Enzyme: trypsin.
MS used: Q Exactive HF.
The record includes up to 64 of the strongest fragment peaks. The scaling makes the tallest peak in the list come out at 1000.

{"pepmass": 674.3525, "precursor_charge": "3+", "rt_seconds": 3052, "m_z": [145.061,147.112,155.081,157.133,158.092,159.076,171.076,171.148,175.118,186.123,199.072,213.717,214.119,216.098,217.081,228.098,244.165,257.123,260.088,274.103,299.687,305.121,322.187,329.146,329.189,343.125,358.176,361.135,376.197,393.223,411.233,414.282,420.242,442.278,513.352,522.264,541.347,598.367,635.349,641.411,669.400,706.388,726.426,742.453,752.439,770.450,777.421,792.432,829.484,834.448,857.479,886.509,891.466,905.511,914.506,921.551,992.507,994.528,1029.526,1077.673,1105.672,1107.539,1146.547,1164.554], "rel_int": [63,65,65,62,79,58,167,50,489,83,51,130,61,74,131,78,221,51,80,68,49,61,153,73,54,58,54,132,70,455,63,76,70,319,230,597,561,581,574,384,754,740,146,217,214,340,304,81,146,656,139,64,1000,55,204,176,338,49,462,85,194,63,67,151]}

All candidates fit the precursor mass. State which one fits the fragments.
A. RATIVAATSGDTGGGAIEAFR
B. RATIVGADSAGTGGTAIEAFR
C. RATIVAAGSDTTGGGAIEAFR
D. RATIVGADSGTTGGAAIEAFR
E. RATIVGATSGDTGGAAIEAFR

Answer: E, RATIVGATSGDTGGAAIEAFR. Compare the matched b and y ions: 9 for A, 12 for B, 9 for C, 17 for D and 22 for E.

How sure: firm
Identified fragments:
  175.118 y1
  322.187 y2
  393.223 y3
  522.264 y4
  635.349 y5
  706.388 y6
  777.421 y7
  834.448 y8
  891.466 y9
  992.507 y10
  1107.539 y11
  1164.554 y12
  329.189 b3
  442.278 b4
  541.347 b5
  598.367 b6
  299.687 b6^2
  669.400 b7
  770.450 b8
  857.479 b9
  914.506 b10
  1029.526 b11
  158.092 y1-NH3
  376.197 y3-NH3
  1146.547 y12-H2O
  752.439 b8-H2O
  420.242 b9-H2O^2
  414.282 a4
  513.352 a5
  641.411 a7
  742.453 a8
  829.484 a9
  886.509 a10
  145.061 SG internal
  159.076 TG internal
  199.072 DT-H2O internal
  216.098 TGG internal
  217.081 DT internal
  257.123 GGAA internal
  260.088 SGD internal
  274.103 GDT internal
  361.135 TSGD internal